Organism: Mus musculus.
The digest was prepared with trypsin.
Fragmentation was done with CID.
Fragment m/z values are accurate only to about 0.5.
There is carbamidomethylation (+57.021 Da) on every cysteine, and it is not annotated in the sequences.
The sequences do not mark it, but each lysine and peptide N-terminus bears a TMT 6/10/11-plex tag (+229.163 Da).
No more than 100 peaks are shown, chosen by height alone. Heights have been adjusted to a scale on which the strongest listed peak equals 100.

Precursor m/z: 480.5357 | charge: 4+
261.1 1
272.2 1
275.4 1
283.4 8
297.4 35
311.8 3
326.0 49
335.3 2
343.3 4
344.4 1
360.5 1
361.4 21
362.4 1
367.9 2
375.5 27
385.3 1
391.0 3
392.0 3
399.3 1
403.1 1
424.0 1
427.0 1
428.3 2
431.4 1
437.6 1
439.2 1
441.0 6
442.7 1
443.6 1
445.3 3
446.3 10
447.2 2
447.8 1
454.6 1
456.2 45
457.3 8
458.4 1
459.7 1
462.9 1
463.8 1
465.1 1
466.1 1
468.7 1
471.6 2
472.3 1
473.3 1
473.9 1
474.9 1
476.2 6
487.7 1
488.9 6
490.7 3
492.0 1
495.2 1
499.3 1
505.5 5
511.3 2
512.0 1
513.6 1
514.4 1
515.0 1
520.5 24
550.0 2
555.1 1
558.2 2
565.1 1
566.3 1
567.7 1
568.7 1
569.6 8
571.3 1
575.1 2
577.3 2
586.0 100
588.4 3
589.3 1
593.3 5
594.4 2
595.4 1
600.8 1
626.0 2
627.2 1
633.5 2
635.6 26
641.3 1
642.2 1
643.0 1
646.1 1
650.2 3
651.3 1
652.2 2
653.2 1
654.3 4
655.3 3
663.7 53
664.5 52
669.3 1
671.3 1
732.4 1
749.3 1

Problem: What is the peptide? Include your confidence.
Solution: LLHGVMEQLGIARPR [almost certain, 99%]

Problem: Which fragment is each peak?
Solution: [(586.0, "y10^2+"), (663.7, "y12^2+"), (326.0, "b4^2+"), (456.2, "b2"), (297.4, "b3^2+"), (375.5, "b5^2+"), (635.6, "y11^2+"), (520.5, "y9^2+ or y14-H2O^3+"), (457.3, "b2 iso1"), (593.3, "b3"), (343.3, "b1"), (654.3, "b10^2+"), (650.2, "b4"), (594.4, "b3 iso1"), (651.3, "b4 iso1")]

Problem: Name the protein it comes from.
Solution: Neuroendocrine protein 7B2 (Scg5, P12961), residues 43 to 57.

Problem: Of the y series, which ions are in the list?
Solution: y10, y11 and y12.